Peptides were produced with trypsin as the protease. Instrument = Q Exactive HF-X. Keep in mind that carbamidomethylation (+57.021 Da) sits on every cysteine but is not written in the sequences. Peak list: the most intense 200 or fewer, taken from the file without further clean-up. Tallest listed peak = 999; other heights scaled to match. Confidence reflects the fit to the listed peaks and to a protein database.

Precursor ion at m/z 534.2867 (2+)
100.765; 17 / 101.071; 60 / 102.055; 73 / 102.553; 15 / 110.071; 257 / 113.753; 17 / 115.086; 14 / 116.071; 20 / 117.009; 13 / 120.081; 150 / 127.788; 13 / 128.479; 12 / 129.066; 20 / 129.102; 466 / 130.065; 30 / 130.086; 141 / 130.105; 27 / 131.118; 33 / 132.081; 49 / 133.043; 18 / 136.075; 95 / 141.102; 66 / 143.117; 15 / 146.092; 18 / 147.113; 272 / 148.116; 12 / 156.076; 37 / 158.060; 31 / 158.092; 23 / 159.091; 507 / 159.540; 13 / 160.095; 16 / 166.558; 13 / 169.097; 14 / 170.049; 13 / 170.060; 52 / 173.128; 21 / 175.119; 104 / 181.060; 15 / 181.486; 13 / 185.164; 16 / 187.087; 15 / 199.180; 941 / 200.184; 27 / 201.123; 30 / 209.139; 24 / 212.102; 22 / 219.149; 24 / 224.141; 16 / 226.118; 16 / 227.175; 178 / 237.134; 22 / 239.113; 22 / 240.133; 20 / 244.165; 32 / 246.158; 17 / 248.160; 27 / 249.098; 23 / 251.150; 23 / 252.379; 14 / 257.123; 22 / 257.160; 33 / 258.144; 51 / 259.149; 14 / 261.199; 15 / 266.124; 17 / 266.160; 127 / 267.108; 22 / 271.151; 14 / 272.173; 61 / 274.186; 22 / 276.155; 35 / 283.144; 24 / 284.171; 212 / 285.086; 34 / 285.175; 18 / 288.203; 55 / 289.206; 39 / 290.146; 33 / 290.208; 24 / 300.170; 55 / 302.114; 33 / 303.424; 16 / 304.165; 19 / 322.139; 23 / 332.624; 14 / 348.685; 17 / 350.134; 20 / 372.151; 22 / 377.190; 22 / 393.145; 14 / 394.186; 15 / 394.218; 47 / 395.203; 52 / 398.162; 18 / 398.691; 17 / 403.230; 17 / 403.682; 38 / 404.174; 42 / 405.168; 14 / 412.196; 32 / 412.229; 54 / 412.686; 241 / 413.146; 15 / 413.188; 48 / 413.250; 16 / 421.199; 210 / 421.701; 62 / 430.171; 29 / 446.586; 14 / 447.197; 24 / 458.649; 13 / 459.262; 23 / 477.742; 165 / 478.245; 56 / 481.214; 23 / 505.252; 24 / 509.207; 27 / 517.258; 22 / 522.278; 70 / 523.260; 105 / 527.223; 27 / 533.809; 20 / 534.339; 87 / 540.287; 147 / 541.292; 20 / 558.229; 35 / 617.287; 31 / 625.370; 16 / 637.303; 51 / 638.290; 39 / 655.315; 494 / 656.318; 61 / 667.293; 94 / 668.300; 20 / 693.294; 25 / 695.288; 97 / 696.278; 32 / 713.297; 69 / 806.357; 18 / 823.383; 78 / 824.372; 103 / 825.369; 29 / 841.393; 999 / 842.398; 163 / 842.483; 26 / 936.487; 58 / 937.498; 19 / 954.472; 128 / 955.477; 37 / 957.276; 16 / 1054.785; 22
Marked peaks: 841.393 y6, 199.180 a2, 159.091 immonium W, 655.315 y5, 129.102 y1-18, 147.113 y1, 110.071 immonium H, 412.686 y6-17^2, 284.171 y2, 421.199 y6^2, 227.175 b2, 477.742 y7^2, 842.398 y6 M+1, 540.287 y4, 130.086 y1-17, 954.472 y7, 266.160 y2-18, 523.260 y4-17, 824.372 y6-17, 823.383 y6-18, 522.278 y4-18, 421.701 y6^2 M+1, 272.173 internal LW-28, 656.318 y5 M+1, 101.071 immonium Q, 478.245 y7^2 M+1, 300.170 internal LW, 412.229 y3, 395.203 y3-17, 637.303 y5-18, 413.188 y6-17^2 M+1, 394.218 y3-18, 638.290 y5-17, 955.477 y7 M+1, 558.229 internal WDQQ, 302.114 internal WD, 412.196 y6-18^2, 825.369 y6-17 M+1, 430.171 internal WDQ, 200.184 a2 M+1, 130.105 y1-18 M+1, 509.207 internal DQQH, 257.123 internal QQ, 372.151 internal DQQ, 541.292 y4 M+1, 285.175 y2 M+1, 266.124 internal QH, 413.250 b3, 160.095 immonium W M+1, 148.116 y1 M+1
Best match: LLWDQQHK (confidence 99%)
Theoretical neutral mass: 1066.5560 Da | Precursor error: +2.7 ppm | Intensity explained: 71% | Bonds covered: 7 of 7 | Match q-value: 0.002 | Precursor neutral mass: 1066.559 Da | Cleavage: one end was not made by the enzyme